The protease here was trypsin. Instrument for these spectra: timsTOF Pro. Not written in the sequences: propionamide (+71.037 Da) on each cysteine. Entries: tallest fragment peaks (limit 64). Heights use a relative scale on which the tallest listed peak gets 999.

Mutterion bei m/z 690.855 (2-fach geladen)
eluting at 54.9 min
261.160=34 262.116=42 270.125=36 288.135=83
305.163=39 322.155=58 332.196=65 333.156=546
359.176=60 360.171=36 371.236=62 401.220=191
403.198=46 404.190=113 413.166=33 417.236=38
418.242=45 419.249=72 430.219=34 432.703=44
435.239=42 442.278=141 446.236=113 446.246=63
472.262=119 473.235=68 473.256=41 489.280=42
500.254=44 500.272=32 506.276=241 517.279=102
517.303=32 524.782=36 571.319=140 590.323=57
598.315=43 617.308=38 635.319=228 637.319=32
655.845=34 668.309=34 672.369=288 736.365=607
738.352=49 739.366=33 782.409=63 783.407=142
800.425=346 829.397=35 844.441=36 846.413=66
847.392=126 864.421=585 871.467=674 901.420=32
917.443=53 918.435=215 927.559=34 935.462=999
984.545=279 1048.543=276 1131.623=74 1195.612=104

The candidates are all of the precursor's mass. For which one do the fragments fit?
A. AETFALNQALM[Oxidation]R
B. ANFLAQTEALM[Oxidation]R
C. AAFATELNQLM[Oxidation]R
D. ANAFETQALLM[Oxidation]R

Final answer: B, ANFLAQTEALM[Oxidation]R. The b and y ion matches total 3 for A, 14 for B, 2 for C and 5 for D.

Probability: 99%
Peak assignments:
- 322.155: y2
- 435.239: y3
- 506.276: y4
- 635.319: y5
- 736.365: y6
- 864.421: y7
- 935.462: y8
- 1048.543: y9
- 524.782: y9++
- 1195.612: y10
- 598.315: y10++
- 333.156: b3
- 446.236: b4
- 517.279: b5
- 442.278: y4-CH4SO
- 571.319: y5-CH4SO
- 617.308: y5-H2O
- 672.369: y6-CH4SO
- 360.171: y6-NH3++
- 800.425: y7-CH4SO
- 846.413: y7-H2O
- 847.392: y7-NH3
- 871.467: y8-CH4SO
- 917.443: y8-H2O
- 918.435: y8-NH3
- 984.545: y9-CH4SO
- 1131.623: y10-CH4SO
- 500.254: b5-NH3
- 305.163: a3
- 418.242: a4
- 489.280: a5
- 261.160: internal FL
- 332.196: internal FLA